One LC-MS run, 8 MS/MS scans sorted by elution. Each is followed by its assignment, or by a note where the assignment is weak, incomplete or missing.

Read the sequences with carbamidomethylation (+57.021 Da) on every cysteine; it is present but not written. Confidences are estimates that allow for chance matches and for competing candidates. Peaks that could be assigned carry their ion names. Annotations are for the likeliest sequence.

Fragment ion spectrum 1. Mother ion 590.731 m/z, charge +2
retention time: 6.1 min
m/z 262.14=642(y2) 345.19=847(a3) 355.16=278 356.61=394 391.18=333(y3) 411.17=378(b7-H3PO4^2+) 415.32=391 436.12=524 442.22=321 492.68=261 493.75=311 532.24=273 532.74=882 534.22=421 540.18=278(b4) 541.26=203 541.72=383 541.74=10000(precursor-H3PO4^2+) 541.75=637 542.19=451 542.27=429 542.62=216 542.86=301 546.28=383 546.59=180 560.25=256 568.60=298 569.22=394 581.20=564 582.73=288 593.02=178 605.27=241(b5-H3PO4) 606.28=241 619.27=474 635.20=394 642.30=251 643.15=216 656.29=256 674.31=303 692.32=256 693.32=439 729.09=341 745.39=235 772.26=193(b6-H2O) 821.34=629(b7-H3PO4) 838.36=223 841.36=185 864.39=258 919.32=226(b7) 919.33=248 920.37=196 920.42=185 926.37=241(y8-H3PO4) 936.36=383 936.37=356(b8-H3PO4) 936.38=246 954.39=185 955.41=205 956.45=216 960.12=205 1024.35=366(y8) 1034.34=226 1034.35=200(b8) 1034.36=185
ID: RSES(+79.97)YSEDK
Est. probability: 0.65
Alternative assignments: RS(+79.97)ESYSEDK, probability 0.30
The doubt is over which residue is modified.
Species: Homo sapiens

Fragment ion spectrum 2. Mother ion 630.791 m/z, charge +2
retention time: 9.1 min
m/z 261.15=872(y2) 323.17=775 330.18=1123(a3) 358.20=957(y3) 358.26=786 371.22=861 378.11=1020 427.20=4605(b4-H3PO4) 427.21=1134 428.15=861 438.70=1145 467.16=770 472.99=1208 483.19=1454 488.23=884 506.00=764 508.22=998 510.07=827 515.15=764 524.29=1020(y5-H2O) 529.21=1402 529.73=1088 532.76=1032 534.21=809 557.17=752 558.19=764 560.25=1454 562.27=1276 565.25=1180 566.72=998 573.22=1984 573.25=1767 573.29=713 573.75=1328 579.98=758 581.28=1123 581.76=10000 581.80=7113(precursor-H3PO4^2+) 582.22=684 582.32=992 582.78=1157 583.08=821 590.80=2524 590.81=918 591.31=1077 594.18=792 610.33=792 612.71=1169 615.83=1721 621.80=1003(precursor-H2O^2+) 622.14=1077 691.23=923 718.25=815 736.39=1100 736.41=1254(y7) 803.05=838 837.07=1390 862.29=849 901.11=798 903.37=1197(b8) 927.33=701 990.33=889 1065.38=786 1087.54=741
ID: RNSS(+79.97)PPPSPNK
Est. probability: 0.75
Alternative assignments: RNS(+79.97)SPPPSPNK, probability 0.10
The doubt is over which residue is modified.
Species: Homo sapiens

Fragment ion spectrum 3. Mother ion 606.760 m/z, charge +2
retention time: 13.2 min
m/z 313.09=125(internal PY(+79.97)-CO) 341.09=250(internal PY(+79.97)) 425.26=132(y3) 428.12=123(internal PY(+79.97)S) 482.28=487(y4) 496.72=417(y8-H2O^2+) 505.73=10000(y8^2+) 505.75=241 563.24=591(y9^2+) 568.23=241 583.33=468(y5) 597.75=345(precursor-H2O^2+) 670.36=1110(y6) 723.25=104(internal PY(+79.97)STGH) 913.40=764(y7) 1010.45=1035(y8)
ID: SDPY(+79.97)STGHLR
Est. probability: 0.99
Alternative assignments: none in contention
Modifications: phosphorylation on Y4; Chemical formula: C48H74N15O20P; Species: Homo sapiens

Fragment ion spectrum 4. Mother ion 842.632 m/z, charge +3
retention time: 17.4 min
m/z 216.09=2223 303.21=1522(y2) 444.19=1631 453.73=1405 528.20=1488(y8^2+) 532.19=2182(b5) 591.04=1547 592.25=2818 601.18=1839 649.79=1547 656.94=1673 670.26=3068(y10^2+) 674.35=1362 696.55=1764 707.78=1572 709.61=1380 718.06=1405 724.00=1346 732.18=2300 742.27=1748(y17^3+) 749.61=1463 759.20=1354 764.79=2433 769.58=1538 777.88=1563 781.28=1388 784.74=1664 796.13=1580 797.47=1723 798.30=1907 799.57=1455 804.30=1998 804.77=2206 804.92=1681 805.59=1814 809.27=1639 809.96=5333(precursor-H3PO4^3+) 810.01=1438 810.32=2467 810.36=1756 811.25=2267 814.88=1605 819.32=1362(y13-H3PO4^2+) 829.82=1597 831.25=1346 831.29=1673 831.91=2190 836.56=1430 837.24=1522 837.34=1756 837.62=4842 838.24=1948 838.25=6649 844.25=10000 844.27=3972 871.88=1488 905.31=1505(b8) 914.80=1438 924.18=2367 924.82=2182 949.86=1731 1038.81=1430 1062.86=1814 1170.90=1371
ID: GEDTEMQNDS(+79.97)FHS(+79.97)DSHMDRK
Est. probability: 0.45
Alternative assignments: GEDTEMQNDS(+79.97)FHSDS(+79.97)HMDRK, probability 0.25; GEDTEMQNDSFHS(+79.97)DS(+79.97)HMDRK, probability 0.15
The doubt is over which residue is modified.
Species: Homo sapiens

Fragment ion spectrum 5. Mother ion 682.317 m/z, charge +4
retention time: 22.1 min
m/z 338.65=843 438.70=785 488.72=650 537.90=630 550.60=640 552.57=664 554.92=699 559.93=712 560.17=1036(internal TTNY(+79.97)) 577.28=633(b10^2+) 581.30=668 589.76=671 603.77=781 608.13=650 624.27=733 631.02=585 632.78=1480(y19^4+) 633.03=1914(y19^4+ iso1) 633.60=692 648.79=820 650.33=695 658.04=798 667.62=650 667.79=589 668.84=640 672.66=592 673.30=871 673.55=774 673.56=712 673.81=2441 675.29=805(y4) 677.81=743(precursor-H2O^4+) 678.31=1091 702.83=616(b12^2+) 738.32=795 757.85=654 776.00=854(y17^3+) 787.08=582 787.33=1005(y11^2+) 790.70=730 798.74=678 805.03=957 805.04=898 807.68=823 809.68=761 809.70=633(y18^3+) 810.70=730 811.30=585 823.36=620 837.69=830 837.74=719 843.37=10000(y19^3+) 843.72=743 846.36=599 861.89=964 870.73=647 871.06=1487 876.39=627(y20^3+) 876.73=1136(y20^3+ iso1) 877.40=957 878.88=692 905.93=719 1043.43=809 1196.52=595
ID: VVTTNY(+79.97)KPVANHQYNIEY(+79.97)ERK
Est. probability: 0.65
Alternative assignments: VVTTNY(+79.97)KPVANHQY(+79.97)NIEYERK, probability 0.10; VVTTNYKPVANHQY(+79.97)NIEY(+79.97)ERK, probability 0.05
The doubt is over which residue is modified.
Species: Homo sapiens

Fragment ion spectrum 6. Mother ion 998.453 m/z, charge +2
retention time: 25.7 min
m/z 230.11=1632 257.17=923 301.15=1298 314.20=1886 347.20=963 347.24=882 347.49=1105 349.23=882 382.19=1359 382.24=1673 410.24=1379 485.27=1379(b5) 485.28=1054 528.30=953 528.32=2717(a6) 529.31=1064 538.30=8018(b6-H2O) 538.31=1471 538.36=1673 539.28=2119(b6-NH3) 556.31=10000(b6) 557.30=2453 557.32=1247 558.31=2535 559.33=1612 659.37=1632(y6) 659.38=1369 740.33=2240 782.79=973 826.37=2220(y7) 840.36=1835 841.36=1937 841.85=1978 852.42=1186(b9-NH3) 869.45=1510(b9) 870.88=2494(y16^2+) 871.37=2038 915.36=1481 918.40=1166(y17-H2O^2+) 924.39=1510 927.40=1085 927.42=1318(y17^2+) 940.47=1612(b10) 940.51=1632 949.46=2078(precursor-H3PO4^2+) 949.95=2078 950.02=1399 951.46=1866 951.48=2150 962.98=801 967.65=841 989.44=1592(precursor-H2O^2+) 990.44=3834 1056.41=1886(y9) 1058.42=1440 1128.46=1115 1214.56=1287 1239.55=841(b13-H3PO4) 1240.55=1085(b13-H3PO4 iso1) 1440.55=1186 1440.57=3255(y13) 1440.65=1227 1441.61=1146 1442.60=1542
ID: AALQTAPESADDS(+79.97)PSQLSK
Est. probability: 0.80
Alternative assignments: AALQTAPESADDSPSQLS(+79.97)K, probability 0.05
The doubt is over which residue is modified.
Species: Homo sapiens

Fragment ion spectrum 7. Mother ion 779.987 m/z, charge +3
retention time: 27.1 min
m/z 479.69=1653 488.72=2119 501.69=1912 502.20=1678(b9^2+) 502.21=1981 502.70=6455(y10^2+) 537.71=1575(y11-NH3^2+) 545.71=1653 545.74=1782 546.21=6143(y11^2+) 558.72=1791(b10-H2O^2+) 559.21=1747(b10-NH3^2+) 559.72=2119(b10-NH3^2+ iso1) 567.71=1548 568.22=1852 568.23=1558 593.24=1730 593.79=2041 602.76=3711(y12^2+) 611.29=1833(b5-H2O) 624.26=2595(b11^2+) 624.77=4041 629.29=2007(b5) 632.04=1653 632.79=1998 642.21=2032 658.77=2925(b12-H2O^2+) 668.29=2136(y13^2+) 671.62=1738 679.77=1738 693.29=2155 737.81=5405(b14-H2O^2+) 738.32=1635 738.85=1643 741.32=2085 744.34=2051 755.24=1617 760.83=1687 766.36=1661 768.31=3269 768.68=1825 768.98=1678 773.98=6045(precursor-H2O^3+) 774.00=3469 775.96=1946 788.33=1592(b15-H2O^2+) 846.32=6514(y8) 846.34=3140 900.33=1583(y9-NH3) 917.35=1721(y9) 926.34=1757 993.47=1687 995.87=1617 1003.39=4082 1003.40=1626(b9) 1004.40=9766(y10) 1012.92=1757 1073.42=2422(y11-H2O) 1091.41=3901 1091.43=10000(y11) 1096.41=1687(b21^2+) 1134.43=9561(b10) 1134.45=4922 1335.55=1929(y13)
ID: RDDIEDGDSMISSATS(+79.97)DTGSAK
Est. probability: 0.40
Alternative assignments: RDDIEDGDSMISSAT(+79.97)SDTGSAK, probability 0.20; RDDIEDGDSMISS(+79.97)ATSDTGSAK, probability 0.15; RDDIEDGDSMISSATSDT(+79.97)GSAK, probability 0.10
The doubt is over which residue is modified.

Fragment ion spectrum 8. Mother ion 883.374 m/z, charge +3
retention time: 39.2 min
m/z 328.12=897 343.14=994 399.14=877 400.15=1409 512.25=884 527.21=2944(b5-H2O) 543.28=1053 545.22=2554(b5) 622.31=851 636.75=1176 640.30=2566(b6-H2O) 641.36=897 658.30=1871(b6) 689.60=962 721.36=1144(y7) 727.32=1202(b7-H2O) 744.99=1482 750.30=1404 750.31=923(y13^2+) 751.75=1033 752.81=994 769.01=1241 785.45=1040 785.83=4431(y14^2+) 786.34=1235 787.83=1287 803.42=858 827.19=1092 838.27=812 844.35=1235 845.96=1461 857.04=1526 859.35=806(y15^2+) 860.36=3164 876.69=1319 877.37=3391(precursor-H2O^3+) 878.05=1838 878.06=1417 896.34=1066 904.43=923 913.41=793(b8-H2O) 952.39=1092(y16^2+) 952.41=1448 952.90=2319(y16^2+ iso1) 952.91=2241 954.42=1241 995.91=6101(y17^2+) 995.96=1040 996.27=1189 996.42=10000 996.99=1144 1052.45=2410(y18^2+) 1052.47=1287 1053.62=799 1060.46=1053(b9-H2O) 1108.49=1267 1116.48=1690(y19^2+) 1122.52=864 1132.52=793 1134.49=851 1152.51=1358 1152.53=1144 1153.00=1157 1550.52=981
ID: ESEAQISWFAPEDHGY(+79.97)GTEVSTK
Est. probability: 0.90
Alternative assignments: none in contention
Modifications: phosphorylation on Y16; Chemical formula: C113H163N28O44P; Species: Homo sapiens

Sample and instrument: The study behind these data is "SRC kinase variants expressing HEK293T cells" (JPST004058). Material from Homo sapiens was analysed. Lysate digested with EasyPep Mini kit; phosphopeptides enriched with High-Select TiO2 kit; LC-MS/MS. Recorded for this sample: strain: HEK293T; material: cell lysate; extract: TiO2 phosphopeptide enrichment. Protease for the digest: trypsin.